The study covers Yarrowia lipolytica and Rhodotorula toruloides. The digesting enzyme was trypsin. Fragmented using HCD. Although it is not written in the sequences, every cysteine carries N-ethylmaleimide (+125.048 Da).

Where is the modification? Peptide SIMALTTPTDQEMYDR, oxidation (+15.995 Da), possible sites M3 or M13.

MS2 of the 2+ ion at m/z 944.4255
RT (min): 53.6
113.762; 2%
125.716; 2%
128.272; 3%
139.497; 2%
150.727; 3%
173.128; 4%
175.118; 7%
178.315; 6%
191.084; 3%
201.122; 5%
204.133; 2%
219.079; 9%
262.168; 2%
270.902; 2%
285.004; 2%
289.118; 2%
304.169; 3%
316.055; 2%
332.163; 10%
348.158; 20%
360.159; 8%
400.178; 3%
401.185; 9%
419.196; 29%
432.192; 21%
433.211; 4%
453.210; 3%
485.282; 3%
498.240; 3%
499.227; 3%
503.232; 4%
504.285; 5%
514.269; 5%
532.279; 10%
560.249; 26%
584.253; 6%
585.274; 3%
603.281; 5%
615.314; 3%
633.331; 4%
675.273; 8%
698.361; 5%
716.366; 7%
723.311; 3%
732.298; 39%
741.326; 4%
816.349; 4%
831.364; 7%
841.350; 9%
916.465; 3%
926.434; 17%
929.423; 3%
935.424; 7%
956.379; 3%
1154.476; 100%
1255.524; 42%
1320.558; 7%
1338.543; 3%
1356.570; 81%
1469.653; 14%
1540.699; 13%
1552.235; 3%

Ion evidence (y(9) at 1154.476, y(10) at 1255.524 and y(11) at 1356.570) fits M3, not M13. The modified residue is M3: SIM[+15.9949]ALTTPTDQEMYDR.

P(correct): 99%
Interpreted peaks: 1154.48 is y(9); 1356.57 is y(11); 1255.52 is y(10); 419.20 is b(4); 348.16 is b(3); 1469.65 is y(12); 1540.70 is y(13); 332.16 is int. IM[+15.9949]A; 532.28 is b(5); 219.08 is int. M[+15.9949]A; 841.35 is y(6); 401.19 is b(4)-H2O; 175.12 is y(1); 716.37 is b(7)-H2O; 935.42 is p-H2O^2+; 584.25 is y(4); 514.27 is b(5)-H2O; 504.29 is a(5); 201.12 is b(2); 173.13 is a(2); 433.21 is int. M[+15.9949]ALT; 633.33 is b(6); 1338.54 is y(11)-H2O; 453.21 is y(3); 615.31 is b(6)-H2O; 956.38 is y(7); 191.08 is int. M[+15.9949]A-CO